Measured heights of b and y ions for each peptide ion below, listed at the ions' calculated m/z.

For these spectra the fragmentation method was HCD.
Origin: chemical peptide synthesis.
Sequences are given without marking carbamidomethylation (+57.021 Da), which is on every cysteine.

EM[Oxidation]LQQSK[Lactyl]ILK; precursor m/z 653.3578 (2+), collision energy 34
147.113	47 "y1"
260.197	46 "y2"
277.085	60 "b2"
373.281	30 "y3"
390.169	9 "b3"
458.777	2 "y7 2+"
515.319	3 "y8 2+"
518.228	1 "b4"
573.397	25 "y4"
660.429	76 "y5"
788.488	95 "y6"
916.546	69 "y7"
933.435	2 "b7"
1029.630	100 "y8"
1046.519	1 "b8"

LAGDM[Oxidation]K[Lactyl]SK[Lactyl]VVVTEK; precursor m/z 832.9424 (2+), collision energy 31
147.113	38 "y1"
185.128	26 "b2"
242.150	9 "b3"
276.155	17 "y2"
357.177	8 "b4"
377.203	100 "y3"
476.271	66 "y4"
496.242	2 "b8 2+"
504.212	7 "b5"
545.776	2 "b9 2+"
575.340	44 "y5"
581.340	4 "y9 2+"
595.310	3 "b10 2+"
644.844	1 "b11 2+"
654.858	21 "y10 2+"
674.408	22 "y6"
695.368	2 "b12 2+"
704.328	7 "b6"
712.371	3 "y11 2+"
740.882	11 "y12 2+"
759.890	1 "b13 2+"
776.400	8 "y13 2+"
791.360	2 "b7"
874.524	16 "y7"
961.556	60 "y8"
991.477	7 "b8"
1090.545	9 "b9"
1161.672	30 "y9"
1189.613	7 "b10"
1288.682	3 "b11"
1308.708	6 "y10"
1423.735	1 "y11"
1480.756	7 "y12"
1551.793	1 "y13"

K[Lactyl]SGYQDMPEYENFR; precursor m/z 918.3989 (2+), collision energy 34
175.119	28 "y1"
288.155	20 "b2"
322.187	8 "y2"
345.177	37 "b3"
436.230	13 "y3"
477.719	2 "y7 2+"
508.240	6 "b4"
543.240	2 "y8 2+"
565.273	8 "y4"
636.299	2 "b5"
728.336	21 "y5"
746.314	2 "y11 2+"
751.326	5 "b6"
857.379	11 "y6"
954.432	100 "y7"
1085.472	46 "y8"
1200.499	33 "y9"
1328.558	21 "y10"
1491.621	4 "y11"
1548.642	14 "y12"
1635.674	9 "y13"

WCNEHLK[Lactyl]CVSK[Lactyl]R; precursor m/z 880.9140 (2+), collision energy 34
175.119	100 "y1"
375.235	25 "y2"
462.267	59 "y3"
561.336	27 "y4"
650.838	16 "y9 2+"

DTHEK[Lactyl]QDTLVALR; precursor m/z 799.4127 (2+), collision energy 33
175.119	60 "y1"
217.082	4 "b2"
288.203	9 "y2"
354.141	45 "b3"
359.240	26 "y3"
458.309	12 "y4"
483.183	45 "b4"
514.220	4 "b8 2+"
571.393	7 "y5"
672.440	48 "y6"
683.299	22 "b5"
691.375	72 "y11 2+"
741.899	27 "y12 2+"
787.467	31 "y7"
811.358	9 "b6"
915.526	59 "y8"
926.385	10 "b7"
1027.433	5 "b8"
1115.642	88 "y9"
1140.517	7 "b9"
1239.585	7 "b10"
1244.684	100 "y10"
1381.743	4 "y11"

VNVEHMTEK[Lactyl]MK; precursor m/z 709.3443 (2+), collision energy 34
147.113	53 "y1"
214.119	100 "b2"
278.153	7 "y2"
313.187	8 "b3"
478.269	8 "y3"
488.733	4 "y7 2+"
579.289	6 "b5"
708.360	12 "y5"
839.400	9 "y6"
976.459	9 "y7"
1105.502	5 "y8"
1140.535	4 "b9"

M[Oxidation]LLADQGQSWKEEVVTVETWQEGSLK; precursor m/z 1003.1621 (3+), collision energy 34
147.113	35 "y1"
260.197	15 "y2"
261.127	77 "b2"
347.229	17 "y3"
374.211	100 "b3"
404.250	50 "y4"
533.293	35 "y5"
661.352	31 "y6"
847.431	37 "y7"
948.479	43 "y8"
960.445	12 "b9"
1077.521	89 "y9"
1176.589	41 "y10"
1274.620	14 "b11"
1277.637	70 "y11"
1376.706	45 "y12"
1733.859	13 "y15"

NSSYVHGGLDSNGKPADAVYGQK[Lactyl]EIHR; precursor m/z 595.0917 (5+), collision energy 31
175.119	100 "y1"
202.082	43 "b2"
277.656	2 "y4 2+"
289.114	2 "b3"
312.178	31 "y2"
368.193	21 "y8 3+"
373.167	2 "b7 2+"
377.714	21 "y5 2+"
401.216	7 "y9 3+"
425.262	10 "y3"
441.743	3 "y6 2+"
470.254	42 "y7 2+"
519.267	33 "y13 3+"
551.786	75 "y8 2+"
554.305	32 "y4"
601.320	15 "y9 2+"
636.838	7 "y10 2+"
647.997	14 "y17 3+"
678.317	9 "b20 3+"
688.305	5 "b6"
694.352	4 "y11 2+"
697.324	27 "b21 3+"
745.326	21 "b7"
754.421	31 "y5"
757.355	11 "b15 2+"
762.049	8 "y21 3+"
778.397	59 "y13 2+"
807.735	16 "y22 3+"
882.479	17 "y6"
885.906	3 "b18 2+"
915.432	9 "b9"
939.501	32 "y7"
1030.459	3 "b10"
1102.564	22 "y8"
1114.059	1 "y20 2+"
1201.632	12 "y9"

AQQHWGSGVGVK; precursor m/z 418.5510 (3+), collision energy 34
147.113	100 "y1"
200.103	28 "b2"
246.181	16 "y2"
303.203	59 "y3"
328.162	4 "b3"
402.271	11 "y4"
459.293	18 "y5"
463.746	21 "y9 2+"
465.220	4 "b4"
546.325	23 "y6"
603.346	95 "y7"
708.321	3 "b6"
789.425	71 "y8"
852.375	5 "b8"
926.484	11 "y9"

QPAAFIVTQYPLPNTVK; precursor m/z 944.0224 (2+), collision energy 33
147.113	10 "y1"
226.119	6 "b2"
246.181	6 "y2"
297.156	6 "b3"
347.229	11 "y3"
368.193	6 "b4"
461.272	5 "y4"
515.261	6 "b5"
558.325	100 "y5"
628.345	4 "b6"
671.409	4 "y6"
727.414	3 "b7"
768.461	64 "y7"
931.525	25 "y8"
1059.583	7 "y9"
1160.631	33 "y10"
1259.699	31 "y11"
1372.783	14 "y12"
1519.852	6 "y13"
1590.889	3 "y14"
1661.926	4 "y15"

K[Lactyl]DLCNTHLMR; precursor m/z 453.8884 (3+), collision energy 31
175.119	100 "y1"
278.655	26 "y4 2+"
306.159	71 "y2"
316.150	68 "b2"
329.179	17 "y5 2+"
386.200	23 "y6 2+"
419.243	91 "y3"
429.234	40 "b3"
556.302	74 "y4"
589.265	1 "b4"
657.350	49 "y5"
771.393	62 "y6"

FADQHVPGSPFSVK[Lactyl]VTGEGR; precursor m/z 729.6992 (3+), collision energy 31
175.119	10 "y1"
181.095	1 "y3 2+"
219.113	5 "b2"
232.140	27 "y2"
260.130	1 "y5 2+"
300.132	1 "b5 2+"
334.140	2 "b3"
361.183	7 "y3"
409.722	15 "y7 2+"
418.204	40 "y4"
426.704	1 "b8 2+"
459.256	5 "y8 2+"
462.198	3 "b4"
470.220	5 "b9 2+"
502.772	1 "y9 2+"
518.746	5 "b10 2+"
519.252	91 "y5"
592.280	4 "b11 2+"
599.257	14 "b5"
618.321	100 "y6"
624.833	12 "y11 2+"
635.796	5 "b12 2+"
668.349	1 "y12 2+"
685.330	2 "b13 2+"
698.326	60 "b6"
745.386	7 "y14 2+"
785.388	2 "b14 2+"
794.920	1 "y15 2+"
795.378	3 "b7"
818.437	71 "y7"
834.923	1 "b15 2+"
852.400	1 "b8"
885.446	1 "b16 2+"
917.505	23 "y8"
939.432	26 "b9"
978.479	1 "b18 2+"
1004.537	28 "y9"
1020.511	1 "y19 2+"
1036.485	1 "b10"
1151.605	9 "y10"
1183.553	1 "b11"
1248.658	2 "y11"
1270.585	3 "b12"
1335.690	1 "y12"
1369.654	7 "b13"
1489.765	1 "y14"
1569.770	1 "b14"
1588.833	1 "y15"
1725.892	1 "y16"